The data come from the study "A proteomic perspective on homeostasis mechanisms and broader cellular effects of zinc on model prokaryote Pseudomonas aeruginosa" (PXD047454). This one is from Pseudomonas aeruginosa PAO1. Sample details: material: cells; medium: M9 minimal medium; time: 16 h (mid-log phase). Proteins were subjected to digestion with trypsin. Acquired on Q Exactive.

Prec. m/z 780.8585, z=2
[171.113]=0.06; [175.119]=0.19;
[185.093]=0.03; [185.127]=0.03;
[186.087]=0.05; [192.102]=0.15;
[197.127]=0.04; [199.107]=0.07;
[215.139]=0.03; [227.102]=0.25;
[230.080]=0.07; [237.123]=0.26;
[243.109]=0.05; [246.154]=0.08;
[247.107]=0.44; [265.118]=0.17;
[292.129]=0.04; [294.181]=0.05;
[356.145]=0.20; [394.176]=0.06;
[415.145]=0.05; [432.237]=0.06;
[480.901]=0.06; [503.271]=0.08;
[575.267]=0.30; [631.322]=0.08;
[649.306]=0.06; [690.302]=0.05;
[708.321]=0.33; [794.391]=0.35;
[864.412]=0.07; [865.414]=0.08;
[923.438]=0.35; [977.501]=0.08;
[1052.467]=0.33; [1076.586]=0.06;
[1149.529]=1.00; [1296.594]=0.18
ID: YTFPEEYQAWAR
P(correct): 99%
Not ruled out: none close
Modified residues: none
Molecular formula: C74H97N17O21
Monoisotopic mass: 1559.7045 Da
Precursor mass error: -1.3 ppm
Matched intensity: 76%
Protein match: Oxaloacetate decarboxylase (PA4872, Q9HUU1)
Location: 269-280
Order not fixed by the main ion series: Y1-T2
Ions assigned: 175.119 (y1); 246.154 (y2); 432.237 (y3); 503.271 (y4); 631.322 (y5); 794.391 (y6); 923.438 (y7); 1052.467 (y8); 1149.529 (y9); 575.267 (y9^2+); 1296.594 (y10); 265.118 (b2); 247.107 (b2-18); 394.176 (b3-18); 237.123 (a2); 199.107 (internal PE-28); 227.102 (internal PE); 292.129 (internal YQ); 356.145 (internal PEE)